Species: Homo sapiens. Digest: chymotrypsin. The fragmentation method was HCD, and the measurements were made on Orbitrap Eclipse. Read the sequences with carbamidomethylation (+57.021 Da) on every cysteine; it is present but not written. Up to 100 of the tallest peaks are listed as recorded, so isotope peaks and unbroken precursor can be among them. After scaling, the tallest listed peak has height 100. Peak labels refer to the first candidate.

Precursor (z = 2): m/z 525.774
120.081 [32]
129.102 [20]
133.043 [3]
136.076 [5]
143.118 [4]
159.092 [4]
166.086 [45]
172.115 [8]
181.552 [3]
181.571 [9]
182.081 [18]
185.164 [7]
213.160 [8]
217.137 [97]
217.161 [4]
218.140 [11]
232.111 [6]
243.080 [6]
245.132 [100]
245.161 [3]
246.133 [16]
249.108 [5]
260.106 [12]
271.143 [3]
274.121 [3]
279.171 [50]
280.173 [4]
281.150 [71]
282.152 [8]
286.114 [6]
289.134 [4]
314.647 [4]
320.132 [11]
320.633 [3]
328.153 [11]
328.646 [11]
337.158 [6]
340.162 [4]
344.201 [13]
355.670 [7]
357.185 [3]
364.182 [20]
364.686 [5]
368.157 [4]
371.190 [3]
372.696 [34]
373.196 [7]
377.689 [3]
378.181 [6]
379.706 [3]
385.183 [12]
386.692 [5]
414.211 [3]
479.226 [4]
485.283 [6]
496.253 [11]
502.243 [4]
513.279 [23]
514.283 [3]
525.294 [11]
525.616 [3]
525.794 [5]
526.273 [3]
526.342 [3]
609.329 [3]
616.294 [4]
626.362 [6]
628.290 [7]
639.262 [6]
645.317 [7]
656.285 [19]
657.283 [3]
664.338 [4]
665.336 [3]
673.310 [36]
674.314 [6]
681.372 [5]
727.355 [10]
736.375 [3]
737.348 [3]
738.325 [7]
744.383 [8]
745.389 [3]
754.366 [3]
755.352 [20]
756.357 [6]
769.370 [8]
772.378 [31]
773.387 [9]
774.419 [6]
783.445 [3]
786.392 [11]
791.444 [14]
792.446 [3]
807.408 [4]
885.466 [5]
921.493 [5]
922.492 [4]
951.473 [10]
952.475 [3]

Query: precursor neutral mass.
1049.533 Da, which is the difference m/z − 1.00728 multiplied by 2.

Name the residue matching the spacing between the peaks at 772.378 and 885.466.
The distance between the peaks is 113.088, which fits the residue mass of leucine or isoleucine (L/I), 113.084.

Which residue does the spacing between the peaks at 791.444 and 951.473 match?
Difference 160.029, in line with cysteine (C) with carbamidomethylation (residue mass 160.031).

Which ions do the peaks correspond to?
y1 = 166.09, y2 = 279.17, y7 = 791.44, y8 = 951.47, b2 = 260.11, b4 = 502.24, b5 = 616.29, b6 = 673.31, b6^2 = 337.16, b7 = 772.38, b7^2 = 386.69, b8 = 885.47, y7-NH3 = 774.42, b6-NH3 = 656.29, b6-H2O^2 = 328.15, b6-NH3^2 = 328.65, b7-H2O = 754.37, b7-NH3 = 755.35, b7-H2O^2 = 377.69, b7-NH3^2 = 378.18, a2 = 232.11, a6 = 645.32, a7 = 744.38, int. NGV = 271.14, int. NNG = 286.11, int. KNN = 357.19, int. NNGV = 385.18, int. KNNG = 414.21, imm(F) = 120.08, imm(C(cam)) = 133.04, y2+i = 280.17, b6-NH3+i = 657.28, b6+i = 674.31, a7+i = 745.39, b7-NH3+i = 756.36, b7+i = 773.39, y7+i = 792.45, y8+i = 952.48

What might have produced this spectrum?
* VCKNNGVLF, 0.99

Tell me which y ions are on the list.
y1, y2, y7 and y8.